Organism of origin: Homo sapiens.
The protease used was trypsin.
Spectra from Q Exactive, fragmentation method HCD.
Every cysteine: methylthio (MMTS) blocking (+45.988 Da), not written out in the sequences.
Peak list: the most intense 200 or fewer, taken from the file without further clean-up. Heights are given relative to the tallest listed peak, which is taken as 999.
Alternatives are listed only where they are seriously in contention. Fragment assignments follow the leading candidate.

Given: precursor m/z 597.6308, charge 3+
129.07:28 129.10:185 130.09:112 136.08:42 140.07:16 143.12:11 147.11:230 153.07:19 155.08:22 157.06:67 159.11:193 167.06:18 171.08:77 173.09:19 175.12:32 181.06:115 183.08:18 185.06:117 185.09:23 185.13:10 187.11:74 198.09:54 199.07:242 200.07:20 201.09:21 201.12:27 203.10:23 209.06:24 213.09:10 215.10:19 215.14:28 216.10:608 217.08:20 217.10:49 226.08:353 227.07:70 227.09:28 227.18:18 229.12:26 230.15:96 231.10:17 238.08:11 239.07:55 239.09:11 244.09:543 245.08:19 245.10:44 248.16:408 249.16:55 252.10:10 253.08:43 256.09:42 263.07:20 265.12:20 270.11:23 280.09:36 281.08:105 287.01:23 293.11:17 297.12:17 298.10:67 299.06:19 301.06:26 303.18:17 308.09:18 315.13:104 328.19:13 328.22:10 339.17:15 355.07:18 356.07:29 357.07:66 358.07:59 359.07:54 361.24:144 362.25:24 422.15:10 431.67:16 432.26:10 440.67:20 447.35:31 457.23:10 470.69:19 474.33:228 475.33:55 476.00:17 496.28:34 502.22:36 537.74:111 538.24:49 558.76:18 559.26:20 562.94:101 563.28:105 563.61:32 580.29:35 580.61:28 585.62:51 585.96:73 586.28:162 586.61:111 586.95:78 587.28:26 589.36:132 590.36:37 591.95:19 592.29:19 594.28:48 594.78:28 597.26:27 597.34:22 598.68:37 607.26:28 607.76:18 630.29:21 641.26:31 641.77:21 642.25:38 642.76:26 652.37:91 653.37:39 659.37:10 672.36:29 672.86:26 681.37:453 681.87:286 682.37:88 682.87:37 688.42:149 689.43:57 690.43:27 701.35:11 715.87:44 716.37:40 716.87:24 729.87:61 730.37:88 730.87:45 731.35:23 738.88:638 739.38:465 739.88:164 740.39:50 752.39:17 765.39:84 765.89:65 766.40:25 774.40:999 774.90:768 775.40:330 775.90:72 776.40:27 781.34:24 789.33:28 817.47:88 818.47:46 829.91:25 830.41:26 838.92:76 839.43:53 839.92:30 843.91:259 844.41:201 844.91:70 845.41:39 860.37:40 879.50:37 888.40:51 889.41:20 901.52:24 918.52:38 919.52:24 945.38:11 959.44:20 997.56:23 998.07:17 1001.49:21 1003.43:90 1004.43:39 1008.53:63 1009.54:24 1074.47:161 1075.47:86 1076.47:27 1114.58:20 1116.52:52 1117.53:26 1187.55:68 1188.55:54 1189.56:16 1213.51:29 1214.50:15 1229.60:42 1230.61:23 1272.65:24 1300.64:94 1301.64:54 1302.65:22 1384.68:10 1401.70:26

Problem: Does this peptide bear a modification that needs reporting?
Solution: Yes, list deamidation on N4.

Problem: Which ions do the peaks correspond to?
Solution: 147.11 -> y(1) | 248.16 -> y(2) | 361.24 -> y(3) | 474.33 -> y(4) | 589.36 -> y(5) | 688.42 -> y(6) | 817.47 -> y(7) | 918.52 -> y(8) | 681.37 -> y(12)^2+ | 738.88 -> y(13)^2+ | 774.40 -> y(14)^2+ | 838.92 -> y(15)^2+ | 244.09 -> b(2) | 315.13 -> b(3) | 129.10 -> y(1)-H2O | 130.09 -> y(1)-NH3 | 230.15 -> y(2)-H2O | 672.36 -> y(12)-H2O^2+ | 729.87 -> y(13)-H2O^2+ | 730.37 -> y(13)-NH3^2+ | 765.39 -> y(14)-H2O^2+ | 829.91 -> y(15)-H2O^2+ | 226.08 -> b(2)-H2O | 227.07 -> b(2)-NH3 | 297.12 -> b(3)-H2O | 298.10 -> b(3)-NH3 | 216.10 -> a(2) | 591.95 -> parent-NH3^3+ | 173.09 -> int(EA-CO) | 183.08 -> int(EA-H2O) | 185.09 -> int(TT-H2O) | 187.11 -> int(VD-CO) | 201.09 -> int(EA) | 201.12 -> int(EV-CO) | 203.10 -> int(TT) | 213.09 -> int(ET-H2O) | 215.10 -> int(VD) | 215.14 -> int(LT) | 227.18 -> int(LL) | 229.12 -> int(EV) | 231.10 -> int(ET) | 328.19 -> int(VDL) | 328.22 -> int(LLT) | 457.23 -> int(EVDL) | 217.10 -> a(2) iso1 | 227.09 -> b(2)-H2O iso1 | 245.10 -> b(2) iso1 | 249.16 -> y(2) iso1 | 362.25 -> y(3) iso1 | 475.33 -> y(4) iso1 | 590.36 -> y(5) iso1 | 592.29 -> parent-NH3^3+ iso1 | 672.86 -> y(12)-H2O^2+ iso1 | 681.87 -> y(12)^2+ iso1 | 682.37 -> y(12)^2+ iso2 | 682.87 -> y(12)^2+ iso3 | 689.43 -> y(6) iso1 | 690.43 -> y(6) iso2 | 730.87 -> y(13)-NH3^2+ iso1 | 739.38 -> y(13)^2+ iso1 | 739.88 -> y(13)^2+ iso2 | 740.39 -> y(13)^2+ iso3 | 765.89 -> y(14)-H2O^2+ iso1 | 766.40 -> y(14)-H2O^2+ iso2 | 774.90 -> y(14)^2+ iso1 | 775.40 -> y(14)^2+ iso2 | 775.90 -> y(14)^2+ iso3 | 818.47 -> y(7) iso1 | 830.41 -> y(15)-H2O^2+ iso1 | 839.43 -> y(15)^2+ iso1 | 919.52 -> y(8) iso1

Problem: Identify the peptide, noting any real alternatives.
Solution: NEAN(deam)GRETTEVDLLTK
Conf.: 99%

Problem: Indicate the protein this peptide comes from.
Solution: ATP-binding cassette sub-family F member 2 (ABCF2, Q9UG63), residues 43 to 58.

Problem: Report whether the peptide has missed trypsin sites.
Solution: n = 1; after R6.